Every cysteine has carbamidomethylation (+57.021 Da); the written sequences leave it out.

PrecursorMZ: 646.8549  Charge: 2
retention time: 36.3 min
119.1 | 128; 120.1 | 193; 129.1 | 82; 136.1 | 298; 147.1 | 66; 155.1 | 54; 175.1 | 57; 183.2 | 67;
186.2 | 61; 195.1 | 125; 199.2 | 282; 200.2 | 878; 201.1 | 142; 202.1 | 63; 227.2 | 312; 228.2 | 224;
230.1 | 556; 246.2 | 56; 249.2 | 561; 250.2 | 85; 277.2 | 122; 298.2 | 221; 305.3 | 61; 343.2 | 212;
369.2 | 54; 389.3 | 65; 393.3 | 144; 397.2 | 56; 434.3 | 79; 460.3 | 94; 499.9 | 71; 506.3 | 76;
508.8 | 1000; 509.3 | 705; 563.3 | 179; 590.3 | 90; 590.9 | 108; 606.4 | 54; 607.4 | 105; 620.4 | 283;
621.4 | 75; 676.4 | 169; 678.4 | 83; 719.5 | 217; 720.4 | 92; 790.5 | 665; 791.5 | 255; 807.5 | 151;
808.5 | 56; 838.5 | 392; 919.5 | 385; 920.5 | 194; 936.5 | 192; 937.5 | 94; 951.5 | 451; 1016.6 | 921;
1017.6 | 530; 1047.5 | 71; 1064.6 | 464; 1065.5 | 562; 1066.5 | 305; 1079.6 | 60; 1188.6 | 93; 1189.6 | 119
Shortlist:
1. IYPEAVNLFAR	0.99
Modifications: none
Elemental formula: C61H93N15O16
Monoisotopic mass: 1291.6925 Da
Matched intensity: 44%
Cleavages seen: 10 of 10
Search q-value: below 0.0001
Measured neutral mass: 1291.695 Da
Fragment annotation:
ion	m/z
imm. F	120.1
imm. Y	136.1
y(1)	175.1
y(2)	246.2
a(2)	249.2
b(2)	277.2
y(3)	393.3
y(8)++	460.3
y(9)-H2O++	499.9
y(4)	506.3
y(9)++	508.8
y(10)++	590.3
y(5)	620.4
y(5) M+1	621.4
y(6)	719.5
y(6) M+1	720.4
y(7)	790.5
y(7) M+1	791.5
y(8)	919.5
y(8) M+1	920.5
y(9)	1016.6
y(9) M+1	1017.6
b(9)	1047.5

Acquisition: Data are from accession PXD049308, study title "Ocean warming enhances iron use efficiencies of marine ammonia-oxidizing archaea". Organism: Nitrosopumilus maritimus SCM1. Recorded for this sample: strain: SCM1; material: whole cells; medium: trace metal clean medium with 1 mM ammonia. Enzymatic digestion was performed using trypsin. Spectra were acquired on Orbitrap Fusion. Fragment masses are of low resolution, good to about 0.5 m/z.